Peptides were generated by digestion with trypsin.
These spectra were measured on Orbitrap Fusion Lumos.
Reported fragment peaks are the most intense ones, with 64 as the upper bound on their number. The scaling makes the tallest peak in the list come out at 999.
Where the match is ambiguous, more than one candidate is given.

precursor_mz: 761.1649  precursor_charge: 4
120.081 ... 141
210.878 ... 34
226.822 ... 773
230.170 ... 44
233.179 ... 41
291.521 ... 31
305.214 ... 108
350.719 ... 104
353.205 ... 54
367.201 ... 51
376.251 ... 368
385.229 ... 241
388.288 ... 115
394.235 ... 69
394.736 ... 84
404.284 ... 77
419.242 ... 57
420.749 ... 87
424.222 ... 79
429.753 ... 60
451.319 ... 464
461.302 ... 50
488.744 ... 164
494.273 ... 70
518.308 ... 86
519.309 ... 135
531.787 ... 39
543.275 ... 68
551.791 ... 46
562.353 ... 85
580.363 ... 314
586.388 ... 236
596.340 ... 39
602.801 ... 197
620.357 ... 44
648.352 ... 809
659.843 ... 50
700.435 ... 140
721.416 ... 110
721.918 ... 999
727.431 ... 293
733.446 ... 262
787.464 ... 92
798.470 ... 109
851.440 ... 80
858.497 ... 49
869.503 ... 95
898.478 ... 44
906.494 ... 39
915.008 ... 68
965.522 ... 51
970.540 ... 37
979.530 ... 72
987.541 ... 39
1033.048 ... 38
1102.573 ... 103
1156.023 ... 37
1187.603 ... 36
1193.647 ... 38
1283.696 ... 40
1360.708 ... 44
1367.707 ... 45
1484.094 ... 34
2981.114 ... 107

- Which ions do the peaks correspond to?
  imm. F 120.081 | intact tag 305.214 | b1 376.251 | y1 451.319 | y2-H2O 562.353 | y2 580.363 | b3 586.388 | b4 700.435 | y3 727.431 | b5 787.464 | y4 798.470 | b6 858.497 | y5 869.503 | b11-NH3++ 906.494 | b11++ 915.008 | y11++ 970.540 | b12++ 979.530 | b7 987.541 | b8 1102.573

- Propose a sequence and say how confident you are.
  {"[TMTpro]-APLNSAEDFFK[TMTpro]ESQAAFEK[TMTpro]": "99%"}